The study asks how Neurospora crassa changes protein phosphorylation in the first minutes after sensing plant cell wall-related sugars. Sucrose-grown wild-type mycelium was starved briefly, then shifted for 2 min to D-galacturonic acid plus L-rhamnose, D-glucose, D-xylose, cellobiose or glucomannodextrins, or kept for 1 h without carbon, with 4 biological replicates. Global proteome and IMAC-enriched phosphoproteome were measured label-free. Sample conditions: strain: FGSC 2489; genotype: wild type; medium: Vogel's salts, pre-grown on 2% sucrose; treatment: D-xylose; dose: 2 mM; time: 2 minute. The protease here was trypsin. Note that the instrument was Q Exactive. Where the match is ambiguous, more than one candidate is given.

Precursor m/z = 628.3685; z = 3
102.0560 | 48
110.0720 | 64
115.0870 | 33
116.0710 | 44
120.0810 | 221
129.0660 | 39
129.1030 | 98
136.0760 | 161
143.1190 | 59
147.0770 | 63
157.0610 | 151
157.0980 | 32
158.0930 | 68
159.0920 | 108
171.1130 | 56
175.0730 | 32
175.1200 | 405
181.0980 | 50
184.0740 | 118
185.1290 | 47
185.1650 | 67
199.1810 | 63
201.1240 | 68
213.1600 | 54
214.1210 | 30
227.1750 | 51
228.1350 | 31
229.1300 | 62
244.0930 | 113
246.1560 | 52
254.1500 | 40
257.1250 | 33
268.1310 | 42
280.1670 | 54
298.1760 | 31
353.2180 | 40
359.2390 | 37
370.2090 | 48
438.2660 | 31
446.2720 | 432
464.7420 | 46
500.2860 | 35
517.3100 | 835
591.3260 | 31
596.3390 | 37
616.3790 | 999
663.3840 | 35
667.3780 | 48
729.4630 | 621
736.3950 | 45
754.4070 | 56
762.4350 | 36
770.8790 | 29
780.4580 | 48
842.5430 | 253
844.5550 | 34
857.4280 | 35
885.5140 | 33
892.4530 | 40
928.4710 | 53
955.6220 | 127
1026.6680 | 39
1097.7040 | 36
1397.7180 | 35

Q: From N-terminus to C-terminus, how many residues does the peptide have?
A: Number of residues: 19.

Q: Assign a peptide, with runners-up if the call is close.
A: SSSPTVINAALLLVASLAR 99%

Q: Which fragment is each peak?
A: 143.12 int. VA-CO; 147.08 a2+; 157.06 b2-H2O+; 158.09 y1-NH3+; 171.11 int. VA; 175.07 b2+; 175.12 y1+; 185.13 int. AL; 185.17 int. VI-CO; 199.18 int. LL-CO; 201.12 int. TV; 213.16 int. VI; 227.18 int. LL; 228.14 int. IN; 229.13 y2-NH3+; 244.09 b3-H2O+; 246.16 y2+; 257.13 int. NAA; 280.17 int. PTV-H2O; 298.18 int. PTV; 359.24 y3+; 370.21 int. INAA; 446.27 y4+; 500.29 y5-NH3+; 517.31 y5+; 596.34 int. PTVINA; 616.38 y6+; 729.46 y7+; 842.54 y8+; 857.43 b9+; 928.47 b10+; 955.62 y9+; 1026.67 y10+; 1097.70 y11+